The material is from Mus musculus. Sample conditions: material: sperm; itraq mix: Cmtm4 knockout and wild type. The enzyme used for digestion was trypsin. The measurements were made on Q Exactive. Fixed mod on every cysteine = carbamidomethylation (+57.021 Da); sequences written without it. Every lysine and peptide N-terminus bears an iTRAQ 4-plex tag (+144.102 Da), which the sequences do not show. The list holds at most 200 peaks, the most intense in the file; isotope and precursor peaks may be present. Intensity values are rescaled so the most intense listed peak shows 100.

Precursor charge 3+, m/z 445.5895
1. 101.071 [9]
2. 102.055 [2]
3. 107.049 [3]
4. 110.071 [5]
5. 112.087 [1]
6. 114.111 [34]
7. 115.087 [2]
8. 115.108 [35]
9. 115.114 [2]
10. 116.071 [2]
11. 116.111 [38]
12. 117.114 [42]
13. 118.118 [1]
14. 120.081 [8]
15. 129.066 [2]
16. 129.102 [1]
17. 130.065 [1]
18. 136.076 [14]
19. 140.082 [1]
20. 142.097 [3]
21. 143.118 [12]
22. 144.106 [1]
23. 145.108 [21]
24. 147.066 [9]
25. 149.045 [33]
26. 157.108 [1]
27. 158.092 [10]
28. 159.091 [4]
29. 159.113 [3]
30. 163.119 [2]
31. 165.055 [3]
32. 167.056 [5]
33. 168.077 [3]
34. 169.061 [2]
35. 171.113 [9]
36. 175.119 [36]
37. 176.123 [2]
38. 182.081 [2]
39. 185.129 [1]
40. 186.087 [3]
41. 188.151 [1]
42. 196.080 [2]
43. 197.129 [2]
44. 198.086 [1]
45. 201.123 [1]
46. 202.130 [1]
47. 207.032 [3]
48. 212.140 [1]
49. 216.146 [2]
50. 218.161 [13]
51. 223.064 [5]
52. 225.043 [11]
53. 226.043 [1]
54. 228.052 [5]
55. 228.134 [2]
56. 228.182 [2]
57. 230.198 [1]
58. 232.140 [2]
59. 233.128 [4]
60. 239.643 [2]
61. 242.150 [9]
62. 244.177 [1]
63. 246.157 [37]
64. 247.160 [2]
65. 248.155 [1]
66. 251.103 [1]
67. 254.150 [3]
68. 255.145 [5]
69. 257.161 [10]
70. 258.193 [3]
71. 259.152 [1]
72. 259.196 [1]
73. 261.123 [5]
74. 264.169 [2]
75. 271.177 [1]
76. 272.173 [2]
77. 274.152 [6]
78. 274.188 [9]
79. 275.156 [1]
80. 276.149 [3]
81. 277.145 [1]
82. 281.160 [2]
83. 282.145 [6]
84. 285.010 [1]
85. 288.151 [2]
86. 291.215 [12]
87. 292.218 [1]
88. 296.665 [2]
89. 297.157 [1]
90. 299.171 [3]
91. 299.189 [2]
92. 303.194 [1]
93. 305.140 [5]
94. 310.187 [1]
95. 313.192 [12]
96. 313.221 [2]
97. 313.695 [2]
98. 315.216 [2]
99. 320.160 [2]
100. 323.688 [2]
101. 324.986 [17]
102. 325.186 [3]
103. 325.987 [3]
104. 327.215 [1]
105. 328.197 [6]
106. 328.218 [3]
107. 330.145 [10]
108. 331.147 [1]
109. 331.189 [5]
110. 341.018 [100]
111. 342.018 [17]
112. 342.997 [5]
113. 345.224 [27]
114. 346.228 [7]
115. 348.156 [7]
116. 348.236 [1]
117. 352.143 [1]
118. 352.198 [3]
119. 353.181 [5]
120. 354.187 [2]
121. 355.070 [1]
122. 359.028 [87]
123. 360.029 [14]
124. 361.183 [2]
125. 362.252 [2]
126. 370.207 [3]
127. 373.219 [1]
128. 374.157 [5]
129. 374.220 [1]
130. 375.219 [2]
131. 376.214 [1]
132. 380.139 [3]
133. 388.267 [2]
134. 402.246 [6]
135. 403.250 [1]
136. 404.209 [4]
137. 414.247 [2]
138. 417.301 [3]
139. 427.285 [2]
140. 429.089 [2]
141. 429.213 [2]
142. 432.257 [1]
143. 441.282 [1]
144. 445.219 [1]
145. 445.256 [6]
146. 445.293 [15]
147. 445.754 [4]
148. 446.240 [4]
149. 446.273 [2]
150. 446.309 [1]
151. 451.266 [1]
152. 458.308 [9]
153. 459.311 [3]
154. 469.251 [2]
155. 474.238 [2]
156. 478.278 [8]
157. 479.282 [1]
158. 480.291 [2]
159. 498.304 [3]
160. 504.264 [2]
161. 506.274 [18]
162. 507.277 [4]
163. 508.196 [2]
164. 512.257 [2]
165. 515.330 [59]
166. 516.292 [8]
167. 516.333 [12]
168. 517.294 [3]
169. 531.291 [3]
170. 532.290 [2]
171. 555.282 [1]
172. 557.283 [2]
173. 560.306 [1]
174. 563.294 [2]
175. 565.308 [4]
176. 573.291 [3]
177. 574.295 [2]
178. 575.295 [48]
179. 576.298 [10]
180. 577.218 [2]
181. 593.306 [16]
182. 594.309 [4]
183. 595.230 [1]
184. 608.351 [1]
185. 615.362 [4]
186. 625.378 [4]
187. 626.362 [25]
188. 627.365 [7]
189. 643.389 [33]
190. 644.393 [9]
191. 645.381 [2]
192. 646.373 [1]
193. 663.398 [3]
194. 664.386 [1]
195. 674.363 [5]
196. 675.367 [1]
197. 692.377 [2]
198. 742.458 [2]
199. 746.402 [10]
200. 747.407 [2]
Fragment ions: y1 +R (175.119), y2 +V (274.188), y3 +A (345.224), y4 +L (458.308), y5 +G (515.330), y6 +Q (643.389), y7 +V (742.458), b1 +T (246.157), b3 +PY (506.274), b4 +S (593.306), b5 +V (692.377), y1-H2O (157.108), y1-NH3 (158.092), y2-NH3 (257.161), y3-H2O (327.215), y3-NH3 (328.197), y4-NH3 (441.282), y5-NH3 (498.304), y6-NH3 (626.362), b4-H2O (575.295), b5-H2O (674.363), a1 (218.161), a2 (315.216), a3 (478.278), a4 (565.308), int GL-CO (143.118), int GL (171.113), int LA (185.129), int QG (186.087), int VQ (228.134), int PY-CO (233.128), int GLA (242.150), int YS (251.103), int PY (261.123), int QGL (299.171), int PYS-H2O (330.145), int PYS (348.156), int QGLA (370.207), imm. Q (101.071), imm. R-NH3 (112.087), imm. Y (136.076), cleaved tag (145.108), reporter ion (114.111), reporter ion (115.108), reporter ion (115.114), reporter ion (116.111), reporter ion (117.114), reporter ion isotope (118.118), y1 isotope (176.123), b1 isotope (247.160), int PYS-H2O isotope (331.147), y3 isotope (346.228), y4 isotope (459.311), a3 isotope (479.282), b3 isotope (507.277), y5 isotope (516.333), b4-H2O isotope (576.298), b4 isotope (594.309), y6-NH3 isotope (627.365), y6 isotope (644.393), b5-H2O isotope (675.367)
Ranked matches: {"TPYSVQGLAVR": "confident, 99%"}
Mods: only the fixed ones | Formula: C57[13C]3H99N16[15N]O17 | Calculated monoisotopic mass: 1333.7476 Da | Error: -0.7 ppm | Matched intensity: 53% | Backbone bonds with an ion: 9 of 10 | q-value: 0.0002 | From protein: Serine protease 46 (Prss46, Q5M8S2) | Protein positions: 180-190 | Taxon: Mus musculus | Observed mass: 1333.747 Da | Stretches of unproven order: P2-Y3